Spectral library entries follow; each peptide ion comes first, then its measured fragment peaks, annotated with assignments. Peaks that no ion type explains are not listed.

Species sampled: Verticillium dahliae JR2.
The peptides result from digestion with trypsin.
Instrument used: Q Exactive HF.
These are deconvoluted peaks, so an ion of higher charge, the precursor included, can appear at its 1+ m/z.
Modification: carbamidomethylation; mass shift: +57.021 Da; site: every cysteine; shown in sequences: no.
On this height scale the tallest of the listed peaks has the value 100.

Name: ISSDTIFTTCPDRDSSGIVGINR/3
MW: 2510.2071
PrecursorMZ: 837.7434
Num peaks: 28
173.128 11 a2
175.119 6 y1
183.114 5 b2-H2O
201.124 12 b2
270.145 4 b3-H2O
270.182 7 int. GIV
286.104 7 int. SDT-H2O
304.113 6 int. SDT
391.146 8 int. SSDT
459.268 4 y4
476.236 4 a5
486.220 15 b5-H2O
504.230 8 b5
558.334 5 y5
902.511 9 y9
1156.060 18 y21(2+)
1173.635 11 y11
1199.579 18 y22(2+)
1368.674 6 y13-NH3
1385.714 8 y13
1545.743 5 y14
1646.797 16 y15
1747.845 40 y16
1894.907 100 y17
2007.993 34 y18
2109.045 17 y19
2224.066 10 y20
2311.085 28 y21
Assignment confidence: 99%

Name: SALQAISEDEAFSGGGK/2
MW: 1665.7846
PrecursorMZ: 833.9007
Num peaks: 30
129.102 6 y1-H2O
131.082 7 a2
159.077 13 b2
185.129 4 int. AL
200.103 6 int. QA
242.150 26 int. LQ
254.150 5 b3-H2O
261.156 4 y3
272.161 21 b3
313.186 17 int. ALQ
318.177 16 y4
382.208 2 b4-H2O
400.217 12 b4
405.210 36 y5
443.261 5 a5
453.247 11 b5-H2O
454.233 8 b5-NH3
471.257 25 b5
552.277 20 y6
623.312 17 y7
752.358 15 y8
867.382 19 y9
996.425 20 y10
1065.448 6 y11-H2O
1083.460 100 y11
1196.543 54 y12
1267.581 46 y13
1377.630 6 y14-H2O
1378.612 10 y14-NH3
1395.628 6 y14
Assignment confidence: 99%

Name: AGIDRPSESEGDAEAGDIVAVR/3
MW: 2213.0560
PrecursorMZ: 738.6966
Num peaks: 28
173.092 4 int. AE-CO
175.119 18 y1
187.071 9 int. EG
201.087 13 int. AE
244.093 5 int. GDA
257.161 4 y2-NH3
274.188 5 y2
286.142 4 int. GID
345.225 17 y3
357.179 4 b4
389.132 5 int. SEGD
444.292 26 y4
513.278 17 b5
557.377 37 y5
672.405 14 y6
729.428 89 y7
800.464 100 y8
826.403 28 b8
911.490 7 y9-H2O
913.437 15 b9
929.506 36 y9
1000.542 11 y10
1042.476 20 b10
1099.498 5 b11
1172.580 4 y12
1214.526 47 b12
1285.559 9 b13
1414.610 5 b14
Assignment confidence: 90%

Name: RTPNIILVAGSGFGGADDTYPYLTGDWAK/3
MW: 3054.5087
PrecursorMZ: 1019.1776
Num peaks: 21
404.225 4 y3
454.289 4 b8(2+)
475.258 3 int. PYLT
489.811 4 b9(2+)
576.280 7 y5
582.335 7 b5
677.325 19 y6
695.417 24 b6
790.410 15 y7
808.503 25 b7
907.584 31 b8
978.601 10 b9
1035.619 7 b10
1050.527 100 y9
1122.676 4 b11
1179.677 19 b12
1213.576 11 y10
1326.744 5 b13
1429.666 5 y12
1544.664 5 y13
1729.764 13 y16
Assignment confidence: 99%

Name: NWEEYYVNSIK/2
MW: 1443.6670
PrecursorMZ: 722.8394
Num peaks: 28
129.103 15 y1-H2O
130.087 5 y1-NH3
136.076 27 imm. Y
147.113 12 y1
159.092 46 imm. W
202.083 5 int. NS
259.092 6 int. EE
260.196 6 y2
273.135 100 a2
284.103 28 b2-NH3
299.139 6 int. YY-CO
301.129 33 b2
327.132 5 int. YY
347.229 12 y3
413.144 5 b3-NH3
422.155 9 int. EEY
430.172 19 b3
444.247 8 y4-NH3
461.273 27 y4
464.216 4 int. YVNS
560.342 26 y5
585.221 5 int. EEYY
886.471 34 y7
997.506 5 y8-H2O
1015.511 47 y8
1126.539 10 y9-H2O
1127.523 7 y9-NH3
1144.551 68 y9
Assignment confidence: 99%